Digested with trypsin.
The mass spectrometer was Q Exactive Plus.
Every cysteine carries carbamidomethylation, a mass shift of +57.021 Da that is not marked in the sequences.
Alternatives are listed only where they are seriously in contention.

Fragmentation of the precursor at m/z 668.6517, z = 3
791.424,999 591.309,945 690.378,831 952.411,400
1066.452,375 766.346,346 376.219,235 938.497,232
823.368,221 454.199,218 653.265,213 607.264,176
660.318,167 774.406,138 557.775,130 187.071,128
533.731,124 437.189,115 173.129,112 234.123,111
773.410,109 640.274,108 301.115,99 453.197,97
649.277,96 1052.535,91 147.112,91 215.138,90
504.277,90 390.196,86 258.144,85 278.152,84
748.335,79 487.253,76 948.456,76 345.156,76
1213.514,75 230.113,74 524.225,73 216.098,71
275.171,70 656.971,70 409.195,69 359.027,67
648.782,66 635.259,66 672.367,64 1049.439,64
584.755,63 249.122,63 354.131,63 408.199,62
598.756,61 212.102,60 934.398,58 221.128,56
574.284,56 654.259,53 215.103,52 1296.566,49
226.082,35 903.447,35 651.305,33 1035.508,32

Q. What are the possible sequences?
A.
- GGQGHSELGENFTVSQTQK (confidence 99%)

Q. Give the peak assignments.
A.
147.112 y1+
187.071 internal GE
212.102 internal QT-H2O
216.098 internal SQ
221.128 internal FT-CO
226.082 b3-NH3+
230.113 internal QT
249.122 internal FT
258.144 y2-NH3+
275.171 y2+
301.115 internal GEN
376.219 y3+
409.195 a5+
437.189 b5+
487.253 y4-NH3+
504.277 y4+
524.225 b6+
533.731 b11++
574.284 y5-NH3+
591.309 y5+
598.756 b12-NH3++
607.264 b12++
635.259 b7-H2O+
648.782 b13-H2O++
649.277 b13-NH3++
653.265 b7+
672.367 y6-H2O+
690.378 y6+
748.335 b8-H2O+
766.346 b8+
773.410 y7-H2O+
791.424 y7+
823.368 b9+
934.398 b10-H2O+
938.497 y8+
952.411 b10+
1035.508 y9-NH3+
1052.535 y9+
1066.452 b11+
1213.514 b12+
1296.566 b13-H2O+

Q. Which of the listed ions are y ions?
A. y1, y2, y3, y4, y5, y6, y7, y8 and y9.

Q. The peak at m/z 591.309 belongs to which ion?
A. m/z 591.309 is y5+: the last 5 residues (SQTQK), charge 1+.

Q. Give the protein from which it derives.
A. ATP-binding cassette sub-family F member 1 (NEZAVI_LOCUS10041, A0A9P0MQE3), residues 445 to 463.